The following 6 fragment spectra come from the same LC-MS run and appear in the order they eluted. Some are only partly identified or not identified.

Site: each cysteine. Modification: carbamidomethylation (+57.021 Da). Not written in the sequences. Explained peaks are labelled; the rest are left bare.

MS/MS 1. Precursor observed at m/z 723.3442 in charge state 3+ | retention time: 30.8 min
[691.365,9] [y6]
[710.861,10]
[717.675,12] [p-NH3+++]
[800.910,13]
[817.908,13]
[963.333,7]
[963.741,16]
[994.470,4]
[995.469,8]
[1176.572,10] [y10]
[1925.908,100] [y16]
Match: IEYETNEIKDQNSSLQEK, 0.60
Observed mass: 2167.011 Da

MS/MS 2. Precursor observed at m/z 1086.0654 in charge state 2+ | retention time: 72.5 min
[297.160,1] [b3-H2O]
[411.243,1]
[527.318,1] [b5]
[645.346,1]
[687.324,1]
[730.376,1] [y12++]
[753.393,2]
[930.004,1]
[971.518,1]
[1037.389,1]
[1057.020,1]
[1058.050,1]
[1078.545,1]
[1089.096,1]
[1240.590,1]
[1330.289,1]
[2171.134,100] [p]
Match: NVTIVNAELDQLKDLDNTR, 0.60
Observed mass: 2170.116 Da

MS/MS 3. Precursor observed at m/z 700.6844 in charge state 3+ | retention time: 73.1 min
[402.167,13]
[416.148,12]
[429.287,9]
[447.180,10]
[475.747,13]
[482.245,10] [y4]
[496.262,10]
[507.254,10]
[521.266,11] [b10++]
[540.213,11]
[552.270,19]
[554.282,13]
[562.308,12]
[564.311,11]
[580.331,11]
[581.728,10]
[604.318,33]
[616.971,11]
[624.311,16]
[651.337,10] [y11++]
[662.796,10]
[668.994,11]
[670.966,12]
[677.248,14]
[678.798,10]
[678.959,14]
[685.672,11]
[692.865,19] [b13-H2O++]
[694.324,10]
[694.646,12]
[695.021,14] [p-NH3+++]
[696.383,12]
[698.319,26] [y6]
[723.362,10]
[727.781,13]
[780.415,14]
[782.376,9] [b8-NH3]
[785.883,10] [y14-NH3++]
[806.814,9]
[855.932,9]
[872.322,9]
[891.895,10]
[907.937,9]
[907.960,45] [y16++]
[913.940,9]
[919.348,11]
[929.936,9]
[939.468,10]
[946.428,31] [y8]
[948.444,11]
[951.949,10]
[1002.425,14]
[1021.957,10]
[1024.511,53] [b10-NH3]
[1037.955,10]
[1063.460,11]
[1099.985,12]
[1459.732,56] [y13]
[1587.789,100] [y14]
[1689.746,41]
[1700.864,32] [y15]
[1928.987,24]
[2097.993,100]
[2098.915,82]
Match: DGLNLQGTNKITFTDFGMK, 0.99
Bond coverage: 9 of 18
Observed mass: 2099.031 Da

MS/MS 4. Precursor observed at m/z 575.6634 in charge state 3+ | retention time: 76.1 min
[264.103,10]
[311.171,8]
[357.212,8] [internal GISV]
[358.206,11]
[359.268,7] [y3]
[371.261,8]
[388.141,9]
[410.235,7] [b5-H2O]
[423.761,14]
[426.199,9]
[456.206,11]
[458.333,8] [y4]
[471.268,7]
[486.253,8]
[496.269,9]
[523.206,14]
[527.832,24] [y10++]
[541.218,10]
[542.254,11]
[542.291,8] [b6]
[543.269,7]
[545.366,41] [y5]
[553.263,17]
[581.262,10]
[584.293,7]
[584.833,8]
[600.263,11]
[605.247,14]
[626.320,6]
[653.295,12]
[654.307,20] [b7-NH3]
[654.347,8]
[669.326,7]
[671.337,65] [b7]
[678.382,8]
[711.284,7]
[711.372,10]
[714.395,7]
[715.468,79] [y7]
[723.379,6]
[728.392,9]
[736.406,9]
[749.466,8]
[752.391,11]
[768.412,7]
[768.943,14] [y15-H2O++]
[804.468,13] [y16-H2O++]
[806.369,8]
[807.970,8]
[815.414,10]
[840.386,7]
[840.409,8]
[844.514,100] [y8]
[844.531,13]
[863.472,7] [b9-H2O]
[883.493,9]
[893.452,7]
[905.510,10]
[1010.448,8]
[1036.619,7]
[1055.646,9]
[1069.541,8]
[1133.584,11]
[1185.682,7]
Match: VALSGNEPLEGISVVLK, 0.90
Bond coverage: 7 of 16
Observed mass: 1723.968 Da

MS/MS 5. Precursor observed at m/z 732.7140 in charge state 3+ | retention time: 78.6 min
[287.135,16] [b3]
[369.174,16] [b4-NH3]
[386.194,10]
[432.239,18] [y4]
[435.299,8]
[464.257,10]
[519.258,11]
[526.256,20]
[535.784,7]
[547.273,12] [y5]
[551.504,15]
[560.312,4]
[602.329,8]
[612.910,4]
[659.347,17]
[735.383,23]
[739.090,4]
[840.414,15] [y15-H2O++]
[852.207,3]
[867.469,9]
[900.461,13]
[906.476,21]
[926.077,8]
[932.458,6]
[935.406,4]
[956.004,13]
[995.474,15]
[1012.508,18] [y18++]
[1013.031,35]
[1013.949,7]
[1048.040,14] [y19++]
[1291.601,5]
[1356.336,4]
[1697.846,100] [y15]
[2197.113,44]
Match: TANVLGESFDFINKIDEVGK, 0.90
Bond coverage: 6 of 19
Observed mass: 2195.120 Da

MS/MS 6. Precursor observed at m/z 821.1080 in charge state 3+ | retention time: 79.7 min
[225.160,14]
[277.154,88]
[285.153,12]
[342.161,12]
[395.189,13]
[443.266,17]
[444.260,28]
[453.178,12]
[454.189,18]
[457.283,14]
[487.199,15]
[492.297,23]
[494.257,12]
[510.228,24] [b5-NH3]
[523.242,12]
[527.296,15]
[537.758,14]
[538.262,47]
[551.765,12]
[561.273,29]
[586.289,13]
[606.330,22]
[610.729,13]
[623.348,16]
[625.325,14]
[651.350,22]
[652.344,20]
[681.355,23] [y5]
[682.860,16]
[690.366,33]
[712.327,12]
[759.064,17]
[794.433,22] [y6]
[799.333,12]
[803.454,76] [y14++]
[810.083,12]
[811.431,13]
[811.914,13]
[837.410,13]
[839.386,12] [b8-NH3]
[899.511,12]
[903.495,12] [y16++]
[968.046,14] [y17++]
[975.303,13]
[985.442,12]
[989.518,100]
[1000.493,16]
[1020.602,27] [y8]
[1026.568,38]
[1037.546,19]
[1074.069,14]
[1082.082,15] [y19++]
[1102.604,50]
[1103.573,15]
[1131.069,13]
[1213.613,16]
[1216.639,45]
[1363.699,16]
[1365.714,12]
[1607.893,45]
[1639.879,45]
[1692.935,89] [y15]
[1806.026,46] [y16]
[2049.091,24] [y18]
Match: AVQNNEISPFAAAQLLLNEYKK, 0.90
Bond coverage: 9 of 21
Observed mass: 2460.302 Da
Further peaks fit a co-eluting peptide: IYFNLGEISEDVLK (2+, m/z 820.43): b2 at 277.154; b4 at 538.262; b5 at 651.350; y6 at 690.366; b7 at 837.410; y9 at 989.518; y10 at 1102.604; y11 at 1216.639

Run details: The sample was obtained from Flavobacterium johnsoniae. Proteolysis: trypsin. Instrument | timsTOF Pro.